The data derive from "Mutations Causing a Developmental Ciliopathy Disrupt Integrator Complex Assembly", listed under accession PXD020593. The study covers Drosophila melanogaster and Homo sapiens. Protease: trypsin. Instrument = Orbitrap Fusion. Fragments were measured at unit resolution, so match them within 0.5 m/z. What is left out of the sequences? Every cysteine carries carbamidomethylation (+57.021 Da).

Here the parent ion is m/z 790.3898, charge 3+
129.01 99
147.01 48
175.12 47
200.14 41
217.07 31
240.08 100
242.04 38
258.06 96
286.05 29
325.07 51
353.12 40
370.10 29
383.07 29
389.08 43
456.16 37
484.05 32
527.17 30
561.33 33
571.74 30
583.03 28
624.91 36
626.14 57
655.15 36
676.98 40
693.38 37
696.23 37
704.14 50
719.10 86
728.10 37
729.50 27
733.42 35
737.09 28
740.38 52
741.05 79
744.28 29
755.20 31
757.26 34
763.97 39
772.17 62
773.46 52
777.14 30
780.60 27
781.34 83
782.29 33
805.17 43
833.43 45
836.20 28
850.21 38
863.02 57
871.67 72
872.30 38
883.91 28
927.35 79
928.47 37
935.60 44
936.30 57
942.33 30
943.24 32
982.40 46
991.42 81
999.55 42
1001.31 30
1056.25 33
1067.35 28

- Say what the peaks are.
    129.01 y(1)-H2O+
  147.01 y(1)+
  258.06 b(2)+
  389.08 y(3)+
  571.74 y(10)++ or b(10)++
  704.14 y(6)+
  763.97 y(14)++
  805.17 y(7)+
  833.43 b(15)++
  871.67 y(16)++
  936.30 y(17)++
  942.33 y(8)+

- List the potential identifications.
  EQIQQSEANLSAQHTALMNQK
Certainty: 0.99
Not ruled out: none

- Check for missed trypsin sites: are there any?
  No site was missed.